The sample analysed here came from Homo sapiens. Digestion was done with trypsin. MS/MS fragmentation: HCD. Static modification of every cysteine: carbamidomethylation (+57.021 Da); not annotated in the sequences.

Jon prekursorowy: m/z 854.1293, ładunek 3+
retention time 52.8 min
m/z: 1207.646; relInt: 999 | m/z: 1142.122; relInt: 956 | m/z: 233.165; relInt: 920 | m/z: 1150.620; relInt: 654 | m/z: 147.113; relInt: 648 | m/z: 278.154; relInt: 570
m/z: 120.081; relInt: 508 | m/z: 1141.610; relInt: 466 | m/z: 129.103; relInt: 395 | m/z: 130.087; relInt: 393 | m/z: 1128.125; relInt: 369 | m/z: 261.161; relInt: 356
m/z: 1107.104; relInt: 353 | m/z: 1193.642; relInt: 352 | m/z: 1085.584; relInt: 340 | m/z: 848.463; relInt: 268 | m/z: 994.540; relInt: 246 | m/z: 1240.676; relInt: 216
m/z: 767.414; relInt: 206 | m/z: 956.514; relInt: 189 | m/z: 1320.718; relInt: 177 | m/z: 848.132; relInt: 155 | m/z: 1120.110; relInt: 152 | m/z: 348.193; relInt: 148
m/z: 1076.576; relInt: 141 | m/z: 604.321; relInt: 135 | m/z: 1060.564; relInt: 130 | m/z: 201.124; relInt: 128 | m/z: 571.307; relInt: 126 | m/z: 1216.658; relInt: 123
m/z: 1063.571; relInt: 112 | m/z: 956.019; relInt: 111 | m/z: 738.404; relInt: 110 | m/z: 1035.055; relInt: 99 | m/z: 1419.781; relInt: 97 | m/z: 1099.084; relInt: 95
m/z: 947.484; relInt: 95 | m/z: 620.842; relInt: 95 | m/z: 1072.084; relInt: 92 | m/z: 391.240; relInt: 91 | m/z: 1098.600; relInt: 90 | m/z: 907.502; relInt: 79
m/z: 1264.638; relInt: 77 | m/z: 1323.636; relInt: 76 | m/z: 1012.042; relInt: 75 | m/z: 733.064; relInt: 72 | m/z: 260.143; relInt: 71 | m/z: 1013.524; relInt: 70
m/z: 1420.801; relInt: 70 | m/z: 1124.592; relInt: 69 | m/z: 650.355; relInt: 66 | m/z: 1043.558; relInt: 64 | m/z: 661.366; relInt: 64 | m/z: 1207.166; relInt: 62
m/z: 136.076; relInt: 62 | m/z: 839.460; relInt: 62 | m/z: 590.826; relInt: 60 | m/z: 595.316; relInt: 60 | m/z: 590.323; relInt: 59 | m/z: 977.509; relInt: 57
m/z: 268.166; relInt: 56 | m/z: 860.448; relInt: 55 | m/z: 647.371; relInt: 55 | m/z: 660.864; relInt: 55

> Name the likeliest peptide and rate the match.
1) FISPQLRMSFIVFSTRGTTLMK | 0.99

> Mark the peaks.
y1 (147.113) | y2 (278.154) | y3 (391.240) | y6 (650.355) | y8 (907.502) | y9 (994.540) | y10 (1141.610) | y10^2 (571.307) | y11 (1240.676) | y11^2 (620.842) | y19^2 (1107.104) | y19^3 (738.404) | y20^2 (1150.620) | y20^3 (767.414) | y21^2 (1207.166) | b2 (261.161) | b3 (348.193) | b9 (1060.564) | b10^2 (604.321) | b11 (1320.718) | b11^2 (660.864) | b12 (1419.781) | b16^2 (956.019) | b18^2 (1035.055) | b19^2 (1085.584) | b20^2 (1142.122) | y1-H2O (129.103) | y1-NH3 (130.087) | y2-H2O (260.143) | y9-NH3 (977.509) | y19-NH3^2 (1098.600) | b8-NH3 (956.514) | b10-H2O^2 (595.316) | b19-H2O^2 (1076.576) | a2 (233.165) | parent-H2O^3 (848.132) | parent-NH3^3 (848.463) | internal-IS (201.124) | Imm-F (120.081) | b11^2 13C (661.366)